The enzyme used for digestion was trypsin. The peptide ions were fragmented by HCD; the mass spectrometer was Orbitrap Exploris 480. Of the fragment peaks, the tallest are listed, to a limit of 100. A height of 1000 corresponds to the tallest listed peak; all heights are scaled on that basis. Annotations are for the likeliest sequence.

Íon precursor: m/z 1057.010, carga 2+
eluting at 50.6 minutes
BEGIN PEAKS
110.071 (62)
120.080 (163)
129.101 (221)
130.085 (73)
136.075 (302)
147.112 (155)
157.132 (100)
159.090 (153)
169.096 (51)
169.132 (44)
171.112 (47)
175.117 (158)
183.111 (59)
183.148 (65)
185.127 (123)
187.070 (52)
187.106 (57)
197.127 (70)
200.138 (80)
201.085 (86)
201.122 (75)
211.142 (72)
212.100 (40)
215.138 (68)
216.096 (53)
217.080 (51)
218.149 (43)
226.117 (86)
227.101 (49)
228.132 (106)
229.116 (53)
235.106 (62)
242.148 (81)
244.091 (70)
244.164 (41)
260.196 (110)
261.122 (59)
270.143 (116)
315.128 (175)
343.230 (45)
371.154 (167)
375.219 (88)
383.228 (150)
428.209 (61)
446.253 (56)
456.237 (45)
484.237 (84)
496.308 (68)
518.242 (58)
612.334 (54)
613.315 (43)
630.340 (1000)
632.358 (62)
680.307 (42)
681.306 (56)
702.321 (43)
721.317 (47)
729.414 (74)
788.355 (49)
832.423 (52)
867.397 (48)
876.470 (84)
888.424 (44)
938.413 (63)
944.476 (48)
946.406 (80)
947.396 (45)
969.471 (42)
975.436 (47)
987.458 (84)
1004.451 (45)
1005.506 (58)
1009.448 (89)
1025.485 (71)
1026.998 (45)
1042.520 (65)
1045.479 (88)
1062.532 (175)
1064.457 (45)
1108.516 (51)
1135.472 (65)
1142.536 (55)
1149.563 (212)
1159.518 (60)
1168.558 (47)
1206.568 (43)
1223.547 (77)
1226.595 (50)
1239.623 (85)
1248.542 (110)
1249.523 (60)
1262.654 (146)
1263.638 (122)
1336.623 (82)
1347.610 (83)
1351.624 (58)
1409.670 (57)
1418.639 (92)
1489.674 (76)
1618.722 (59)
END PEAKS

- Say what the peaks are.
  [(120.080, "F immonium"), (129.101, "y(1)-H2O"), (130.085, "y(1)-NH3"), (147.112, "y(1)"), (157.132, "a(2)"), (159.090, "W immonium"), (185.127, "b(2)"), (260.196, "y(2)"), (371.154, "int(PSAD)"), (375.219, "y(3)"), (446.253, "y(4)"), (484.237, "int(PSADL)"), (612.334, "y(6)-H2O"), (613.315, "y(6)-NH3"), (630.340, "y(6)"), (729.414, "y(7)"), (876.470, "y(8)"), (946.406, "b(8)-H2O"), (1005.506, "y(9)"), (1062.532, "y(10)"), (1149.563, "y(11)"), (1262.654, "y(12)"), (1409.670, "y(13)")]

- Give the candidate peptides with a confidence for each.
  ALMSDWM[Oxidation]LSGEFVPSADLK (prob. 0.85); or ALM[Oxidation]SDWMLSGEFVPSADLK (prob. 0.05)

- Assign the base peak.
  Assignment for m/z 630.340: y(6), i.e. the last 6 residues (PSADLK), charge 1+.